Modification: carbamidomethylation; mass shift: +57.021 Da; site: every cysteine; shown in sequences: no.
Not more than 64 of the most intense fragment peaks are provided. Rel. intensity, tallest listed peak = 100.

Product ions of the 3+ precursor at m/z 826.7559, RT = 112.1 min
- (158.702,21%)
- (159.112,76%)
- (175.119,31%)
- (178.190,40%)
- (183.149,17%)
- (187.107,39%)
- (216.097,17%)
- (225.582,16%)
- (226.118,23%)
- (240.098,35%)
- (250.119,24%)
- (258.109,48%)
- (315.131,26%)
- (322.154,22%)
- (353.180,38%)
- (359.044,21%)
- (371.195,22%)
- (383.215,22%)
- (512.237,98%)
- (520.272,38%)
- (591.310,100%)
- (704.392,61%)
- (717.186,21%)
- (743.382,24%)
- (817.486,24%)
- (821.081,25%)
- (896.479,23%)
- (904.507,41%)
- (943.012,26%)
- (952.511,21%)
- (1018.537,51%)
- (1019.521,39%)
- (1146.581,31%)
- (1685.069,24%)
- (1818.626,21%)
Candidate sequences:
1) SVSDLADKLSTDDLNSLIAHAHR (0.90)
Formula: C104H172N32O38
Theoretical neutral mass: 2477.2510 Da
Intensity explained: 40%
Bond coverage: 8 of 22
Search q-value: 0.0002
Protein: MICOS complex subunit MIC60 (IMMT, Q16891)
Position in protein: 388-410
Precursor neutral mass: 2477.246 Da
Stretches of unproven order: S1-V2, S3-N15, A21-H22
Ions assigned:
y1: 175.119
y3: 383.215
y4: 520.272
y5: 591.310
y6: 704.392
y7: 817.486
y8: 904.507
y21^2: 1146.581
b2: 187.107
a2: 159.112
precursor-17^3: 821.081

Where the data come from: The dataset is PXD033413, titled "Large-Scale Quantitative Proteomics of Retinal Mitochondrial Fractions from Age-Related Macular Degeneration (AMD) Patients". Sample origin: Homo sapiens. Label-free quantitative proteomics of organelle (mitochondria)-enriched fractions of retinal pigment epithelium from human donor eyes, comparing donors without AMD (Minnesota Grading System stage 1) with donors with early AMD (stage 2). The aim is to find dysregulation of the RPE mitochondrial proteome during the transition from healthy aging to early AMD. The protease here was trypsin. Data were collected on Orbitrap Fusion Lumos.